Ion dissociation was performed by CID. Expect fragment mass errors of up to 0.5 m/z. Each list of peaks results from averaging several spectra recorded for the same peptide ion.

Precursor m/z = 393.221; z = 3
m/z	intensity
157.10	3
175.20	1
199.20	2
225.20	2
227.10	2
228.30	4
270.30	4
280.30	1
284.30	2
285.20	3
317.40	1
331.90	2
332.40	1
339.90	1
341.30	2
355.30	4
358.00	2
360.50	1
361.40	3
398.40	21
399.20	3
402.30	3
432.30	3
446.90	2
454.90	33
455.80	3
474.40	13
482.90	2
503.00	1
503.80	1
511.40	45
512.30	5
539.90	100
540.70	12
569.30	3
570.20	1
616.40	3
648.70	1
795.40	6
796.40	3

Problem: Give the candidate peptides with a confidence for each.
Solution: VGLLPEHAWR
P(correct): 0.99

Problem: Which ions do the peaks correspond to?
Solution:
270.30 → b3
285.20 → y4^2
355.30 → a4
398.40 → y6^2
432.30 → y3
454.90 → y7^2
511.40 → y8^2
539.90 → y9^2
569.30 → y4
570.20 → y4 isotope
795.40 → y6
796.40 → y6 isotope

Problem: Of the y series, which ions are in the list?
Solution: y3, y4, y6, y7, y8 and y9.

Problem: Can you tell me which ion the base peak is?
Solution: At m/z 539.90: y9^2, corresponding to the last 9 residues (GLLPEHAWR), charge 2+.

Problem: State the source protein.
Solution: Glutathione import ATP-binding protein GsiA (gsiA, P75796), residues 450 to 459.

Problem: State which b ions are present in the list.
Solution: b3.